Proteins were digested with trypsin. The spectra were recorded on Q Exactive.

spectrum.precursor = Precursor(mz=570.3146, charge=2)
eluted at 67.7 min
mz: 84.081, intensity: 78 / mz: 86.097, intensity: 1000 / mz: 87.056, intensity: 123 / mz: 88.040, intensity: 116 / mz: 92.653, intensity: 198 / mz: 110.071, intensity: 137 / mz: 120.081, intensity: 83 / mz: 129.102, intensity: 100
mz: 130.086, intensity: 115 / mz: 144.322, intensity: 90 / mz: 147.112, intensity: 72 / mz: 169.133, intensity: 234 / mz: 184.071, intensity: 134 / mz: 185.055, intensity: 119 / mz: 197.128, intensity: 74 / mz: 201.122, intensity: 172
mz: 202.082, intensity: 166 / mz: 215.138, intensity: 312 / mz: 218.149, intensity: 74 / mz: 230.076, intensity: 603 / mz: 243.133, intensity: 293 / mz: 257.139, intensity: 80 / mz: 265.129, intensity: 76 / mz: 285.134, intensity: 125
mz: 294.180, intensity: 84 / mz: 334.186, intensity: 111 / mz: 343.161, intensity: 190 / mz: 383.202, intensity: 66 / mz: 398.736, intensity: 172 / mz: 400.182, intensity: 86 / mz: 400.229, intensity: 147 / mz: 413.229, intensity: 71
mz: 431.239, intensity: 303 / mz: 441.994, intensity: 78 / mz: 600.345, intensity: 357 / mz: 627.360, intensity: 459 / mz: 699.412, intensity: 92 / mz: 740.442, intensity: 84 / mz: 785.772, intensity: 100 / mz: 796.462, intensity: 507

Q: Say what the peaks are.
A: 147.11 [y1]; 294.18 [y2]; 431.24 [y3]; 627.36 [y5]; 740.44 [y6]; 230.08 [b2]; 343.16 [b3]; 400.18 [b4]; 129.10 [y1-H2O]; 130.09 [y1-NH3]; 413.23 [y3-H2O]; 87.06 [a1]; 202.08 [a2]; 169.13 [int. PV-CO]; 197.13 [int. PV]; 257.14 [int. HF-CO]; 285.13 [int. HF]; 334.19 [int. PVH]; 84.08 [Imm-K-NH3]; 86.10 [Imm-L/I]; 88.04 [Imm-D]; 110.07 [Imm-H]; 120.08 [Imm-F]

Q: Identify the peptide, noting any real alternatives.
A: {"NDIGLPVHFK": "99%"}

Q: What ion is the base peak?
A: m/z 86.097 is assigned as Imm-L/I, that is, the immonium ion of leucine or isoleucine.

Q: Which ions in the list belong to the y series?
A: y1, y2, y3, y5 and y6.

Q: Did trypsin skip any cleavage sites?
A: Missed sites: 0.